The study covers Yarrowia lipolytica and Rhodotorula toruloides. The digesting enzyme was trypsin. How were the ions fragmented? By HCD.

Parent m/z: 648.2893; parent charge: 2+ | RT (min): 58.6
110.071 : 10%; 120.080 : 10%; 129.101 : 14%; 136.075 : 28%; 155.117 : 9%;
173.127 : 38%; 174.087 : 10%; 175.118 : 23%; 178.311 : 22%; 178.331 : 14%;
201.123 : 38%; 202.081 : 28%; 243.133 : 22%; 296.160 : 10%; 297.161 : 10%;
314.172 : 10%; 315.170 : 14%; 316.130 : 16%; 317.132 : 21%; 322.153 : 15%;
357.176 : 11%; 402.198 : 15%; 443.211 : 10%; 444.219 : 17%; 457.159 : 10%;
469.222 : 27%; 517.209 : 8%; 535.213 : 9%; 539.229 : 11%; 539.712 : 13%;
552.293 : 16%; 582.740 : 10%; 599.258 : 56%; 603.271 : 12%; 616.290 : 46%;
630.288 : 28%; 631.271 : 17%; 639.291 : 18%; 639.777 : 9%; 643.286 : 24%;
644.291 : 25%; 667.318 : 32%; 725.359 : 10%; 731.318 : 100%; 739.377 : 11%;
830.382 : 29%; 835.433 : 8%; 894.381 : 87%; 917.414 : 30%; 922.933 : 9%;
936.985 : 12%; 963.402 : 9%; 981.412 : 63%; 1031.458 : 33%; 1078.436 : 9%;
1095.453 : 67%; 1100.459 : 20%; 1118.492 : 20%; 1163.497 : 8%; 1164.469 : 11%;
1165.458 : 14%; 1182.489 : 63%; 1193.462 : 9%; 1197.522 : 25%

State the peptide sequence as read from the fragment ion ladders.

The neutral mass is 1294.564 Da for the 2+ precursor at m/z 648.2893.

y ions, from the C-terminus, starting at water plus a proton (19.018):
y1 175.118: +156.100 = R
y2 322.153: +147.035 = M(+15.99)
y3 469.222: +147.069 = F
y4 616.290: +147.068 = F
y5 731.318: +115.028 = D
y6 894.381: +163.063 = Y
y7 981.412: +87.031 = S
y8 1095.453: +114.041 = N
y9 1182.489: +87.036 = S
End of the y ladder to MH+: 113.08 = L/I

We read the b series from the N-terminus, starting from a proton (1.007):
b2 201.123: +200.116 = a gap that could be L/I + S, or T + V
b3 315.170: +114.047 = N
b4 402.198: +87.028 = S

Peptide: LSNSYDFFM[+15.9949]R | calculated mass: 1294.565 Da. These steps cannot tell L from I.

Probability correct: 0.99
Annotation: 731.32: y5, 894.38: y6, 1095.45: y8, 1182.49: y9, 981.41: y7, 599.26: y4-17, 616.29: y4, 173.13: a2, 201.12: b2, 1031.46: y8-64, 667.32: y5-64, 917.41: y7-64, 830.38: y6-64, 136.08: imm Y, 202.08: internal-SN, 469.22: y3, 175.12: y1, 1118.49: y9-64, 639.29: p-18^2+, 552.29: y4-64, 322.15: y2, 402.20: b4, 315.17: b3, 1165.46: y9-17, 539.71: y8-17^2+, 539.23: y8-18^2+, 1164.47: y9-18, 174.09: internal-SN-28, 120.08: imm F, 582.74: y9-18^2+, 639.78: p-17^2+, 1078.44: y8-17, 963.40: y7-18